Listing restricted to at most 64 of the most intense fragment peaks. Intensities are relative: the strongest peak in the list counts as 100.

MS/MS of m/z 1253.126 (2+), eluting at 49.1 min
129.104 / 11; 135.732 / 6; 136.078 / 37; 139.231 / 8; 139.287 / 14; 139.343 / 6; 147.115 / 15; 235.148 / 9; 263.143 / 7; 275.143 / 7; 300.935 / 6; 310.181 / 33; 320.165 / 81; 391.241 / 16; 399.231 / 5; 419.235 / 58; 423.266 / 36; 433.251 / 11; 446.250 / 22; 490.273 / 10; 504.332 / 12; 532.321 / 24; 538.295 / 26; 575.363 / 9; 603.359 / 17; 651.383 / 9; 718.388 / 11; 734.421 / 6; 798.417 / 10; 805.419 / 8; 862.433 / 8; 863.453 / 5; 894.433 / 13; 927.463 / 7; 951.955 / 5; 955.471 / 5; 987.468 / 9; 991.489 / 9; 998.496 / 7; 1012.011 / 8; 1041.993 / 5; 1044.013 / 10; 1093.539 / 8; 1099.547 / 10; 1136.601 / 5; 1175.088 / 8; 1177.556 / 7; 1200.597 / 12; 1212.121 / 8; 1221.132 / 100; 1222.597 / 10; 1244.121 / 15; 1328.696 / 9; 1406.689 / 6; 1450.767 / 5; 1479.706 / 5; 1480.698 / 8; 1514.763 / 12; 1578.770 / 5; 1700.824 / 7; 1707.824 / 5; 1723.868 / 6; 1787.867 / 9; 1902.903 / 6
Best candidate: GVYVLADSGEGEKTTAEM[Oxidation]IDLYK
Confidence: 0.99
PTMs: oxidation on M18; Molecular formula: C109H173N25O40S; Monoisotopic mass: 2504.1992 Da; Explained intensity: 84%; Observed mass: 2504.237 Da; Stretches of unproven order: G1-V2, G9-E10, G11-E12
Assigned peaks: 147.115 is y1 | 310.181 is y2 | 423.266 is y3 | 538.295 is y4 | 651.383 is y5 | 798.417 is y6 | 927.463 is y7 | 998.496 is y8 | 1099.547 is y9 | 1200.597 is y10 | 1328.696 is y11 | 1514.763 is y13 | 1700.824 is y15 | 1787.867 is y16 | 894.433 is y16++ | 1902.903 is y17 | 951.955 is y17++ | 987.468 is y18++ | 1044.013 is y19++ | 1093.539 is y20++ | 1175.088 is y21++ | 320.165 is b3 | 419.235 is b4 | 532.321 is b5 | 603.359 is b6 | 718.388 is b7 | 805.419 is b8 | 991.489 is b10 | 1177.556 is b12 | 1406.689 is b14 | 1707.824 is b17 | 1041.993 is b20++ | 734.421 is y6-CH4SO | 1136.601 is y10-CH4SO | 1450.767 is y13-CH4SO | 1723.868 is y16-CH4SO | 862.433 is y16-CH4SO++ | 955.471 is y18-CH4SO++ | 1012.011 is y19-CH4SO++ | 129.104 is a2 | 391.241 is a4 | 575.363 is a6 | 1221.132 is precursor-CH4SO++ | 1244.121 is precursor-H2O++ | 235.148 is internal VY-CO | 263.143 is internal VY | 399.231 is internal VLAD | 136.078 is immonium Y

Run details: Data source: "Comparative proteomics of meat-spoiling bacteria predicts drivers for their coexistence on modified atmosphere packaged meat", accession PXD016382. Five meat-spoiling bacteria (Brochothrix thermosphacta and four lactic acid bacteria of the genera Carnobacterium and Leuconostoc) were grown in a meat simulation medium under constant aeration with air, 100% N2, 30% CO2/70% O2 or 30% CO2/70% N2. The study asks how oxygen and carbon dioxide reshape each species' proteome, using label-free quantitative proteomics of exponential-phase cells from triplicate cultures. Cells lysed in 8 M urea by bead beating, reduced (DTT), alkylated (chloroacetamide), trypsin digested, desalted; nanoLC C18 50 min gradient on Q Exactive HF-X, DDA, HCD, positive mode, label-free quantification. Recorded for this sample: material: bacterial cells; medium: meat simulation medium; time: exponential growth phase. Digestion: trypsin. The spectra come from Q Exactive HF-X, and fragmentation was by HCD.